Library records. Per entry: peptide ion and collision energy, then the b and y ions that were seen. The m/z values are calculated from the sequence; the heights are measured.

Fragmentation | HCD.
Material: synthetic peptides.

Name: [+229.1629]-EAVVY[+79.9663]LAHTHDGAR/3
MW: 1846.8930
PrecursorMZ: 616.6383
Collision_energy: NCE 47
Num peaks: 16
175.119 659 y1
246.156 40 y2
278.135 30 y5^2
303.178 789 y3
359.213 400 b1
418.204 140 y4
430.250 589 b2
529.318 999 b3
555.263 210 y5
628.387 719 b4
656.311 250 y6
793.370 70 y7
864.407 60 y8
871.416 280 b5
984.500 80 b6
1055.538 50 b7

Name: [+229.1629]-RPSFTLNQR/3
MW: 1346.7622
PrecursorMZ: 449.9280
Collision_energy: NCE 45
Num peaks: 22
175.119 999 y1
193.639 150 b1^2
285.682 140 b3^2
303.178 200 y2
359.216 130 b4^2
386.271 150 b1
409.740 330 b5^2
417.220 529 y3
481.756 10 y8^2
483.324 30 b2
523.303 130 b7^2
530.305 490 y4
570.356 50 b3
587.333 110 b8^2
631.352 420 y5
717.424 50 b4
778.421 140 y6
818.472 100 b5
865.453 170 y7
931.556 20 b6
962.505 220 y8
1045.599 10 b7

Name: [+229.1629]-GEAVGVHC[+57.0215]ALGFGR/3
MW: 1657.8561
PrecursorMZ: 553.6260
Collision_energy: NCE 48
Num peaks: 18
175.119 180 y1
232.140 60 y2
287.192 80 b1
379.209 50 y3
416.234 519 b2
436.230 140 y4
440.248 30 b7^2
487.271 729 b3
520.263 10 b8^2
549.314 120 y5
586.340 380 b4
620.352 190 y6
643.361 999 b5
742.430 210 b6
780.382 220 y7
879.489 10 b7
917.441 40 y8
1073.531 10 y10

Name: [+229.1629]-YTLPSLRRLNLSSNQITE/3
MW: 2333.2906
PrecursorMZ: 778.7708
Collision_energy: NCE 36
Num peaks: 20
148.060 378 y1
249.108 999 y2
362.192 44 y3
393.234 222 b1
494.281 178 b2
530.821 89 b7^2
607.365 378 b3
608.872 89 b8^2
665.414 67 b9^2
722.435 67 b10^2
772.431 89 y13^2
791.450 67 b5
864.474 67 y15^2
866.009 44 b13^2
904.534 22 b6
921.016 44 y16^2
923.031 400 b14^2
971.539 133 y17^2
987.060 422 b15^2
1043.602 44 b16^2